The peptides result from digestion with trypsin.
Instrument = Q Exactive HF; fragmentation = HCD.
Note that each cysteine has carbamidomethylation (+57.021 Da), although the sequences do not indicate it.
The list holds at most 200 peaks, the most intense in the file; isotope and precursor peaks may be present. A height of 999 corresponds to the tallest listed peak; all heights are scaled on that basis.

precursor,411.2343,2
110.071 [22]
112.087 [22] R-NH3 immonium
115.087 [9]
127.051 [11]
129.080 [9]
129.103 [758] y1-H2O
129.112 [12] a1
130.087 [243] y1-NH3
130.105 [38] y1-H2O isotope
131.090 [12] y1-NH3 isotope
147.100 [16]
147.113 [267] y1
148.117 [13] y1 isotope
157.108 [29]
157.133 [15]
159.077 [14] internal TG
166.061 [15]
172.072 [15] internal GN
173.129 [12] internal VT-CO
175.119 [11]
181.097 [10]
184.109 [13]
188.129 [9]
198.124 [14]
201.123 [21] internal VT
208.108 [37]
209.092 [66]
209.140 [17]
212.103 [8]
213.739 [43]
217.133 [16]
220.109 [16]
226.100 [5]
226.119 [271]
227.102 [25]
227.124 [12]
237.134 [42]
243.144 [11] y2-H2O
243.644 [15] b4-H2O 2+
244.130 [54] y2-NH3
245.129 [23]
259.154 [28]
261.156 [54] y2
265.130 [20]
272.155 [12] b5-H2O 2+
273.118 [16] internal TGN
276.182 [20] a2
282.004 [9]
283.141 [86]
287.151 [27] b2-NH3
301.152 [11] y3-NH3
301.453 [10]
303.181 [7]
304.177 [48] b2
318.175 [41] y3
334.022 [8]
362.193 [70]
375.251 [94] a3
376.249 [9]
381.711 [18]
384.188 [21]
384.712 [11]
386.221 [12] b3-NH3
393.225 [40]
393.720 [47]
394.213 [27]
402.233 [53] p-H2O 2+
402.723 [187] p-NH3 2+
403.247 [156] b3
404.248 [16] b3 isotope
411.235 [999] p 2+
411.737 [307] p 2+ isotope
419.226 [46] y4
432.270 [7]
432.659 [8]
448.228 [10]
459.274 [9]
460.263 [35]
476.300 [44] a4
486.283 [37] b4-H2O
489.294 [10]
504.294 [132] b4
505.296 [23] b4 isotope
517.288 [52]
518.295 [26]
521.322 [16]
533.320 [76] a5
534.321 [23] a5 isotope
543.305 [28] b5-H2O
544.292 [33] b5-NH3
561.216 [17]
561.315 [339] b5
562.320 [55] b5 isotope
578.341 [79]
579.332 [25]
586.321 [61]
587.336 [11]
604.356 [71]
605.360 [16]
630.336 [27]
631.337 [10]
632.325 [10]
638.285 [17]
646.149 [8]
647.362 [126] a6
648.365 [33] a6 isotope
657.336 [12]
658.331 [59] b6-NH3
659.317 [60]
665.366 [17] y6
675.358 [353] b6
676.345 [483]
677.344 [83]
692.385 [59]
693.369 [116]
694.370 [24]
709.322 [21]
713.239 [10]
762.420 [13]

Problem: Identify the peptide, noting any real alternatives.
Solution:
* RFVTGNK (prob. 99%)